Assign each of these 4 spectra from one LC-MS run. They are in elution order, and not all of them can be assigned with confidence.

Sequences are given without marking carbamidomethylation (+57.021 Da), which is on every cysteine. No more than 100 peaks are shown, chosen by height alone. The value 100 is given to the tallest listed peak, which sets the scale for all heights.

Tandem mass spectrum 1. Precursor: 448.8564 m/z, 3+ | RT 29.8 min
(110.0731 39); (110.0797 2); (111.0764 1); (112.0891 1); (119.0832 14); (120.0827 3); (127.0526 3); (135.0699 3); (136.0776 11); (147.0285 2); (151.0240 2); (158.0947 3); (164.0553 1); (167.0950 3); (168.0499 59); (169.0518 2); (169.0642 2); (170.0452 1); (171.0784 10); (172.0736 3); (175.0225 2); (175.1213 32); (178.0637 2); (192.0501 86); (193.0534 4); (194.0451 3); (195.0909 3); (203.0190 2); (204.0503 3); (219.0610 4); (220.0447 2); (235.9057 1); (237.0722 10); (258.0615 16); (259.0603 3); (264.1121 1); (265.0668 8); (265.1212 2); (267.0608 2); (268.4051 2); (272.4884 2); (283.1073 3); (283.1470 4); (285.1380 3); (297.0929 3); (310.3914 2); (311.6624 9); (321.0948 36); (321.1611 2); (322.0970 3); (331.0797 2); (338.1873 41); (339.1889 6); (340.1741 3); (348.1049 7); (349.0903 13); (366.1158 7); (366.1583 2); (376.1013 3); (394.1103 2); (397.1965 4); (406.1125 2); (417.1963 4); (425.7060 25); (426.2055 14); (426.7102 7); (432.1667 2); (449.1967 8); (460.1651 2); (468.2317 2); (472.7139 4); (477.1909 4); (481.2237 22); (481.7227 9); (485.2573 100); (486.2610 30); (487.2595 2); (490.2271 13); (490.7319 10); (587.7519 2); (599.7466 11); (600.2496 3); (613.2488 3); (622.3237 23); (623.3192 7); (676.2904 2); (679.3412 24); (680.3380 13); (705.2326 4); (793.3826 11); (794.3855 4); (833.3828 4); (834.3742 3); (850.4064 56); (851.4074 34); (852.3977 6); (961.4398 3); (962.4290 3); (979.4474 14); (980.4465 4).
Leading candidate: [Acetyl]-CYEGNGHFYR
Assignment confidence: 0.99
Modifications: acetylation on the N-terminus | Error: +8.9 ppm | Source protein: Urokinase-type plasminogen activator (PLAU, P00749) | Measured neutral mass: 1343.547 Da | Order not shown by the fragments: C1-Y2
Assigned peaks: 485.26 y3 | 850.41 y7 | 338.19 y2 | 110.07 immonium H | 851.41 y7 isotope | 175.12 y1 | 486.26 y3 isotope | 425.71 y7^2+ | 679.34 y5 | 622.32 y4 | 481.22 y8-H2O^2+ | 426.21 y7^2+ isotope | 979.45 y8 | 490.23 y8^2+ | 793.38 y6 | 136.08 immonium Y | 490.73 y8^2+ isotope | 481.72 y8-H2O^2+ isotope | 311.66 y4^2+ | 366.12 b2 | 348.10 b2-H2O | 426.71 y7^2+ 2nd isotope | 339.19 y2 isotope | 417.20 y7-NH3^2+ | 705.23 b6-H2O | 833.38 y7-NH3 | 980.45 y8 isotope | 397.20 y6^2+ | 794.39 y6 isotope | 120.08 immonium F | 340.17 y5^2+ | 167.10 GH-CO internal | 195.09 GH internal | 962.43 y8-NH3 | 961.44 y8-H2O | 172.07 GN internal | 285.14 HF internal | 158.09 y1-NH3 | 468.23 y3-NH3 | 487.26 y3 2nd isotope | 321.16 y2-NH3 | 366.16 GNGH internal | 112.09 immonium R-NH3 | 111.08 immonium H isotope

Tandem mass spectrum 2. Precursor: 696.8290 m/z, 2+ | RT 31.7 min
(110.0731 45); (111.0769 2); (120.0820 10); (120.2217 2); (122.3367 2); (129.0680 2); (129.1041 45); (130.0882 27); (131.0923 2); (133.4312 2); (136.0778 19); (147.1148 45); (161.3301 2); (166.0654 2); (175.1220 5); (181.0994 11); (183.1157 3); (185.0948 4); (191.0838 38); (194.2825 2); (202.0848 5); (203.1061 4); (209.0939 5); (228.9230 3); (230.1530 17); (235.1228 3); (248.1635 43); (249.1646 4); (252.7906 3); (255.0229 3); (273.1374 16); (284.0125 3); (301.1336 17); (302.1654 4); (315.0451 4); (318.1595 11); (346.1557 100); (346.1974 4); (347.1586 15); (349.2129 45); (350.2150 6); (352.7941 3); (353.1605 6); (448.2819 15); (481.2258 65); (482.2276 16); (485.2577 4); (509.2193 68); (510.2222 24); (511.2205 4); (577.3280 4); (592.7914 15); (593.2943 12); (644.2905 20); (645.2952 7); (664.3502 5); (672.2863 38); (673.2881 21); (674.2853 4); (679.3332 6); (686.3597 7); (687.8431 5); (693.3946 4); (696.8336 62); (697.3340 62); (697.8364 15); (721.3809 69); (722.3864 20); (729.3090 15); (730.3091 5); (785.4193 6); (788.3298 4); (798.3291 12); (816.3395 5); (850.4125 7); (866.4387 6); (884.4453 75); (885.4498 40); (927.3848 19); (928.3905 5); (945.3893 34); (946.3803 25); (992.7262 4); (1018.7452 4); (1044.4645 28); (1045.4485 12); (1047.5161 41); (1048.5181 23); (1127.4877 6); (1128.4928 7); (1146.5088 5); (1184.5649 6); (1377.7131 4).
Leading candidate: [Gln->pyro-Glu]-QPHYYGSEVTTK
Assignment confidence: 0.99
Modifications: cyclisation to pyroglutamate on the N-terminus | Error: +5.5 ppm | Source protein: Urokinase-type plasminogen activator (PLAU, P00749) | Measured neutral mass: 1391.643 Da | Order not shown by the fragments: Q1-P2
Assigned peaks: 346.16 b3 | 884.45 y8 | 721.38 y7 | 509.22 b4 | 481.23 a4 | 696.83 prec^2+ | 697.33 prec^2+ isotope | 147.11 y1 | 129.10 y1-H2O | 110.07 immonium H | 349.21 y3 | 248.16 y2 | 1047.52 y9 | 885.45 y8 isotope | 191.08 b2-H2O | 672.29 b5 | 945.39 b8 | 1044.46 b9 | 130.09 y1-NH3 | 510.22 b4 isotope | 1048.52 y9 isotope | 673.29 b5 isotope | 722.39 y7 isotope | 644.29 a5 | 927.38 b8-H2O | 136.08 immonium Y | 301.13 HY internal | 230.15 y2-H2O | 482.23 a4 isotope | 273.14 HY-CO internal | 448.28 y4 | 729.31 b6 | 697.84 prec^2+ 2nd isotope | 592.79 y10^2+ | 347.16 b3 isotope | 593.29 y10^2+ isotope | 798.33 b7-H2O | 181.10 a2 | 318.16 a3 | 1128.49 b10-NH3 | 645.30 a5 isotope | 350.22 y3 isotope | 1127.49 b10-H2O | 1184.56 y10 | 866.44 y8-H2O | 209.09 b2 | 730.31 b6 isotope | 816.34 b7 | 928.39 b8-H2O isotope | 664.35 y6 | 249.16 y2 isotope | 577.33 y5 | 674.29 b5 2nd isotope | 185.09 TT-H2O internal | 511.22 b4 2nd isotope | 203.11 TT internal | 235.12 PH internal | 131.09 y1-NH3 isotope | 111.08 immonium H isotope

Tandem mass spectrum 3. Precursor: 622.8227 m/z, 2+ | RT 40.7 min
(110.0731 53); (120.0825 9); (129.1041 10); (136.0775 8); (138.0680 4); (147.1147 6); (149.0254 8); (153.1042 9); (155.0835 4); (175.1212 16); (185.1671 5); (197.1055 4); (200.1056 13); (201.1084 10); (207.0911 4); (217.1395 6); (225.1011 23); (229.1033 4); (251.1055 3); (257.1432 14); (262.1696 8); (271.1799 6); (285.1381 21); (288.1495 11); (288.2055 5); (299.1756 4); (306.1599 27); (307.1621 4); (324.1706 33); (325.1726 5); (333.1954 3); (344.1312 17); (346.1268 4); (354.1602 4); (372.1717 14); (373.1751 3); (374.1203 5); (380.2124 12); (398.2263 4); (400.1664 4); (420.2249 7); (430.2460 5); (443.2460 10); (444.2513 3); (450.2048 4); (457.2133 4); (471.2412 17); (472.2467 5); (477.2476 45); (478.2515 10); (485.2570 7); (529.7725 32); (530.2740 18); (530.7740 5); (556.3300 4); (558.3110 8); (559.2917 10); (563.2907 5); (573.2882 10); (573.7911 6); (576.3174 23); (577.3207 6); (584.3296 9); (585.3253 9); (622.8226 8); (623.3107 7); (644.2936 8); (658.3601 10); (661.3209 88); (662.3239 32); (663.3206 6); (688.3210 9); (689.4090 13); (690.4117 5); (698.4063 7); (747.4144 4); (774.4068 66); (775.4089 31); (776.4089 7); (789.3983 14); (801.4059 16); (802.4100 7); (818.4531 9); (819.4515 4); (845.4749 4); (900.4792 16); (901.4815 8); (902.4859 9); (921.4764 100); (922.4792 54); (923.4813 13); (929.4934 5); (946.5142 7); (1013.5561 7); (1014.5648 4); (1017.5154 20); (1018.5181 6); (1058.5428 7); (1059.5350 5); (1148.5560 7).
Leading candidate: WHMIM[Oxidation]LKNR
Assignment confidence: 0.25
Runners-up: WHM[Oxidation]IMLKNR (confidence 0.10)
The fragments leave the site open.
Measured neutral mass: 1243.631 Da
Assigned peaks for the first candidate: 110.07 immonium H | 175.12 y1 | 622.82 prec^2+ | 1058.54 y8

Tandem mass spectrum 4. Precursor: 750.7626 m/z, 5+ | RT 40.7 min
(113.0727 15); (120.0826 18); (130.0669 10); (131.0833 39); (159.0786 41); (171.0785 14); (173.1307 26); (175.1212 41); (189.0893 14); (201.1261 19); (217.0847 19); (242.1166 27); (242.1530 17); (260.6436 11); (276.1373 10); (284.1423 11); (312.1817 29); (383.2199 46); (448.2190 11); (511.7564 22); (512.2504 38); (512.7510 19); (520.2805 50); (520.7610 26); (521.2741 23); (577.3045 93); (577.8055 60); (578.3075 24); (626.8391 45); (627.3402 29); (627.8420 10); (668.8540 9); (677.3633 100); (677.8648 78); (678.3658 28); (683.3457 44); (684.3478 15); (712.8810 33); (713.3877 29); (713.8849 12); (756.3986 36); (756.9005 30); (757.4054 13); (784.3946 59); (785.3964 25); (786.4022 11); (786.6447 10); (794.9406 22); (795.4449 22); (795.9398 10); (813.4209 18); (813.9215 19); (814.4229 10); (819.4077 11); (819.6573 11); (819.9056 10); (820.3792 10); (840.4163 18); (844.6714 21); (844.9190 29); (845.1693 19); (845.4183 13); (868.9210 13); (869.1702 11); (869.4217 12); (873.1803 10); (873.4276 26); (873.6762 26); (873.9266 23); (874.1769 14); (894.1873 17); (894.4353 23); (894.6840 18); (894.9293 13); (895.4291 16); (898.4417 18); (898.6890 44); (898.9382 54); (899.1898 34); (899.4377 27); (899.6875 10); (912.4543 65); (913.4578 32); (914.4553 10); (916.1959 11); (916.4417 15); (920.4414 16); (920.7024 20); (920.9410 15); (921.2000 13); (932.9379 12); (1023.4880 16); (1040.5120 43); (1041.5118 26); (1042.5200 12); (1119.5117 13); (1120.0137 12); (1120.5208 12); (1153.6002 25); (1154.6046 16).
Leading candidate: FYRGKASTDTMGRPCLPWNSATVLQQTYHAHR
Assignment confidence: 0.90
Modifications: only the fixed ones | Error: -9.0 ppm | Source protein: Urokinase-type plasminogen activator (PLAU, P00749) | Measured neutral mass: 3748.777 Da | Order not shown by the fragments: F1-W18
Assigned peaks: 677.36 y11^2+ | 577.30 y9^2+ | 677.86 y11^2+ isotope | 912.45 y7 | 577.81 y9^2+ isotope | 784.39 y6 | 520.28 y4 | 383.22 y3 | 626.84 y10^2+ | 683.35 y5 | 1040.51 y8 | 175.12 y1 | 159.08 AS internal | 131.08 AS-CO internal | 512.25 y8-NH3^2+ | 756.40 y13^2+ | 712.88 y12^2+ | 913.46 y7 isotope | 756.90 y13^2+ isotope | 312.18 y2 | 713.39 y12^2+ isotope | 627.34 y10^2+ isotope | 678.37 y11^2+ 2nd isotope | 520.76 y8^2+ | 173.13 TV-CO internal | 1041.51 y8 isotope | 785.40 y6 isotope | 1153.60 y9 | 578.31 y9^2+ 2nd isotope | 511.76 y8-H2O^2+ | 512.75 y8-NH3^2+ isotope | 813.92 y14^2+ isotope | 201.13 TV internal | 217.08 TD internal | 120.08 immonium F | 813.42 y14^2+ | 242.15 LQ internal | 1023.49 y8-NH3 | 1154.60 y9 isotope | 684.35 y5 isotope | 189.09 ST internal | 171.08 ST-H2O internal | 757.41 y13^2+ 2nd isotope | 1042.52 y8 2nd isotope | 713.88 y12^2+ 2nd isotope | 786.40 y6 2nd isotope | 284.14 PW internal | 260.64 y4^2+ | 448.22 y7-NH3^2+ | 914.46 y7 2nd isotope | 627.84 y10^2+ 2nd isotope | 814.42 y14^2+ 2nd isotope | 668.85 y11-NH3^2+

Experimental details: Organism(s): Homo sapiens. MS2 fragmentation method: HCD.